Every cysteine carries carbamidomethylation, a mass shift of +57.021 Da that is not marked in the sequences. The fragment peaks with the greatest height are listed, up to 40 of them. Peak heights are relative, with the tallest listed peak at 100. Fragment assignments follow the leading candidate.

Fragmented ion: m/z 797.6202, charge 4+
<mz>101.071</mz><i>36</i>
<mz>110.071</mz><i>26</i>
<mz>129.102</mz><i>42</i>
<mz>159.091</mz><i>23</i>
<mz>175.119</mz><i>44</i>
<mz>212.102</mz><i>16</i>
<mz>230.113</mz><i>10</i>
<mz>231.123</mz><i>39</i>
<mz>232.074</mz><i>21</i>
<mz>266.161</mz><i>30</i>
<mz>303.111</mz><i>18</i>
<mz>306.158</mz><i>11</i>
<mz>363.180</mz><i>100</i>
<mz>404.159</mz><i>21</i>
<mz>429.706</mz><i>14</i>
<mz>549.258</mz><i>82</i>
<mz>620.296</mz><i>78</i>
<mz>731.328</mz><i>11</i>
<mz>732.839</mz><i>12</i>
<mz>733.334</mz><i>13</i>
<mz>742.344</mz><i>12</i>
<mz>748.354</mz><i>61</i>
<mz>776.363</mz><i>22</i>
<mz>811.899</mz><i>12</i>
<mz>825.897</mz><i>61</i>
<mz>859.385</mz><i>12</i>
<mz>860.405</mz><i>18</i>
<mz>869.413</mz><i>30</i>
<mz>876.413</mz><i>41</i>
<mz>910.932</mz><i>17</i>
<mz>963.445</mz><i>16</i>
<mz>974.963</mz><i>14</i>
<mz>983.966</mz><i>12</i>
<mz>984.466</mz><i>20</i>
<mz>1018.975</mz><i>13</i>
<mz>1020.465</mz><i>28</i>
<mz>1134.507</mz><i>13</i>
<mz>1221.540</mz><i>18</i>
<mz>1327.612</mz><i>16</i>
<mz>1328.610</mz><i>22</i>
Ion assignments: 175.119 y1, 306.158 y2, 363.180 y3, 549.258 y4, 620.296 y5, 748.354 y6, 876.413 y7, 963.445 y8, 1020.465 y9, 1134.507 y10, 1221.540 y11, 1328.610 y24 2+, 232.074 b2, 303.111 b3, 404.159 b4, 776.363 b14 2+, 825.897 b15 2+, 869.413 b16 2+, 983.966 b18 2+, 742.344 b21 3+, 731.328 y6-NH3, 859.385 y7-NH3, 860.405 b16-H2O 2+, 910.932 b17-H2O 2+, 974.963 b18-H2O 2+, 1018.975 b19-NH3 2+, 212.102 int(TQ-H2O), 230.113 int(TQ), 101.071 Q immonium, 110.071 H immonium, 159.091 W immonium, 984.466 b18 2+ M+1
Candidate: ACATKPEELSVHNNVSTQSNGSQQAWGMR
Posterior probability: 99%
Alternative assignments: none close
PTMs: only the fixed ones; Formula: C130H207N43O47S2; Monoisotopic mass: 3186.4571 Da; Matched intensity: 84%; Bond coverage: 18 of 28; Protein match: Band 4.1-like protein 5 (EPB41L5, Q9HCM4); Location: 384-412; Species: Homo sapiens

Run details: Taxon: Homo sapiens. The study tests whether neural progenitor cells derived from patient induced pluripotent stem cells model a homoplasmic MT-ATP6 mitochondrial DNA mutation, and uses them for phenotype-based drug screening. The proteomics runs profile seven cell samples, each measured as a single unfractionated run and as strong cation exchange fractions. Sample conditions: method: strong cation exchange fractionation; extract: strong cation exchange peptide fraction; fraction: SCX fraction X. Proteolytic enzyme: trypsin. Fragmentation method: HCD.